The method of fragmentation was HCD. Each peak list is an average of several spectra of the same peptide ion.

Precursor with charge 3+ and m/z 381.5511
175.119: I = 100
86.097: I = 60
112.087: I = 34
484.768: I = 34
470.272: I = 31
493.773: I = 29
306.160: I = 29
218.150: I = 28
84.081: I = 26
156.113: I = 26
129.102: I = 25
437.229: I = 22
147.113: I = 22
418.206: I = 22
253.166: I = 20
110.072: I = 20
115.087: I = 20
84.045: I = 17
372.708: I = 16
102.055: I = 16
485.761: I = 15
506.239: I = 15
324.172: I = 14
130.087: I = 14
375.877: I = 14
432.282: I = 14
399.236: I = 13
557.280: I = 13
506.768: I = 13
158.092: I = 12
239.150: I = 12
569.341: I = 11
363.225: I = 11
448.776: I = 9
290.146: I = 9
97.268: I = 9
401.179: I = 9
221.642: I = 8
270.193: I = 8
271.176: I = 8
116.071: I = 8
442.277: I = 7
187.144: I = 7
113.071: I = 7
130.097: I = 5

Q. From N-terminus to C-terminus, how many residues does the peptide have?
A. The peptide is 9 residues long.

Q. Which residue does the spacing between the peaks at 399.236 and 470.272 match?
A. Difference 71.036, in line with alanine (A) (residue mass 71.037).

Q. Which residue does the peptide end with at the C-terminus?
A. Arginine (R)

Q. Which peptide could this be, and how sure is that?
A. LREAVRQDR 99%

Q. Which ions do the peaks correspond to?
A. {"y1": 175.119, "immonium L/I": 86.097, "immonium R-NH3": 112.087, "b8 2+": 484.768, "b4": 470.272, "y7 2+": 437.229, "y3": 418.206, "b2-NH3": 253.166, "immonium E-H2O": 84.045, "y6 2+": 372.708, "immonium E": 102.055, "precursor-NH3 3+": 375.877, "b3": 399.236, "y4-NH3": 557.280, "y8-NH3 2+": 506.768, "y1-NH3": 158.092, "b5": 569.341, "b6 2+": 363.225, "y2": 290.146, "y3-NH3": 401.179, "b2": 270.193, "a4": 442.277}

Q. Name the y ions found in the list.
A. y1, y2, y3, y6 and y7.

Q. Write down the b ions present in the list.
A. b2, b3, b4, b5, b6 and b8.

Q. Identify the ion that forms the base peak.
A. m/z 175.119: y1, the last residue (R), charge 1+.

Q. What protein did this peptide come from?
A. Ribonuclease E (rne, P21513), residues 363 to 371.